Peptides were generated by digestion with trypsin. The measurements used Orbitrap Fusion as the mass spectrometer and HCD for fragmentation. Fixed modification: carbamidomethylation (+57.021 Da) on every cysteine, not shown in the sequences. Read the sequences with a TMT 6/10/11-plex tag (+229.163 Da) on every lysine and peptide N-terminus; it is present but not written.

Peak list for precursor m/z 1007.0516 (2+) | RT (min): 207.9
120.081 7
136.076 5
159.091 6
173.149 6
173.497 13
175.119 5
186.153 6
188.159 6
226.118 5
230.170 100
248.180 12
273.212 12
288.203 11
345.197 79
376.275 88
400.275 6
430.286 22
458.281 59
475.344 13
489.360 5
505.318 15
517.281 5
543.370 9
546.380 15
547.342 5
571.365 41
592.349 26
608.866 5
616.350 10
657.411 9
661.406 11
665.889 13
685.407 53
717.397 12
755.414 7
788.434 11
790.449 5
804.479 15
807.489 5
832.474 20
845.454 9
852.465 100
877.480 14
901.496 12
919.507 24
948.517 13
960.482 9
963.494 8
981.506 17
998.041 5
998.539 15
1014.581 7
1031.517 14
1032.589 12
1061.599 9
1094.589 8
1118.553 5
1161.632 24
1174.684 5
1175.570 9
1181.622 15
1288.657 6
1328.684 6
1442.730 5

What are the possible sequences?
DLLNFSLEPYSEK
Confidence: very high, 99%
Next best: n/a

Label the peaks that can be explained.
376.275  y1
505.318  y2
592.349  y3
755.414  y4
852.465  y5
981.506  y6
1094.589  y7
1181.622  y8
1328.684  y9
1442.730  y10
345.197  b1
458.281  b2
571.365  b3
685.407  b4
832.474  b5
919.507  b6
1032.589  b7
1161.632  b8
963.494  y6-H2O
901.496  b6-H2O
1014.581  b7-H2O
430.286  a2
543.370  a3
657.411  a4
804.479  a5
998.041  p-H2O²⁺
998.539  p-NH3²⁺
120.081  imm F
136.076  imm Y
230.170  cleaved tag

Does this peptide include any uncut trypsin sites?
It has none.

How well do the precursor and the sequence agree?
The error is +0.7 ppm relative to the theoretical m/z of 1007.0509.